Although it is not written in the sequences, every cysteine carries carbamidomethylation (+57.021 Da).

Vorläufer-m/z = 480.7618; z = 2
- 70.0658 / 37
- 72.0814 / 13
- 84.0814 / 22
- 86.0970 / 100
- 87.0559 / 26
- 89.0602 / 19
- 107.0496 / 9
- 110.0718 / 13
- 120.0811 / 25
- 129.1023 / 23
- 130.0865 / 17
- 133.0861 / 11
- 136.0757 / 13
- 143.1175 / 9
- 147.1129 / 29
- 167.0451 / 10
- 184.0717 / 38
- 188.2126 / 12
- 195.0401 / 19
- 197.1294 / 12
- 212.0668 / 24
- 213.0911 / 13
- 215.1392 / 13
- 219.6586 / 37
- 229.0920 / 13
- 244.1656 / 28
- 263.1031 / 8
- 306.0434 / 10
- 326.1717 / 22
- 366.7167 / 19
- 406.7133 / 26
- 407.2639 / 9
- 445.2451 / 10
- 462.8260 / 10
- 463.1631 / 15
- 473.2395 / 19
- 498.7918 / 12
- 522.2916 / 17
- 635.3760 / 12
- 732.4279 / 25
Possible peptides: {"NNPLDFLK": "almost certain, 99%"}
Calculated monoisotopic mass: 959.5076 Da; From protein: Eukaryotic translation initiation factor 3 subunit G (PF3D7_0815600, Q8IAZ3); Protein's organism: Plasmodium falciparum; Stretches of unproven order: F6-L7
Peaks accounted for: 70.0658 (imm(P)) | 84.0814 (imm(K-NH3)) | 86.0970 (imm(L/I)) | 87.0559 (a(1)) | 120.0811 (imm(F)) | 129.1023 (y(1)-H2O) | 130.0865 (y(1)-NH3) | 147.1129 (y(1)) | 212.0668 (b(2)-NH3) | 229.0920 (b(2)) | 263.1031 (DF internal) | 326.1717 (PLD internal) | 366.7167 (y(6)(2+)) | 407.2639 (y(3)) | 473.2395 (PLDF internal) | 522.2916 (y(4)) | 635.3760 (y(5)) | 732.4279 (y(6))

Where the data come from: The analysed material came from Plasmodium falciparum 3D7. Sample conditions: genotype: episomal PfRbx1-myc expression; treatment: Myc-Trap immunoprecipitation; extract: anti-Myc immunoprecipitate eluate. Digestion protease: trypsin. MS/MS on Q Exactive HF, fragmentation by HCD.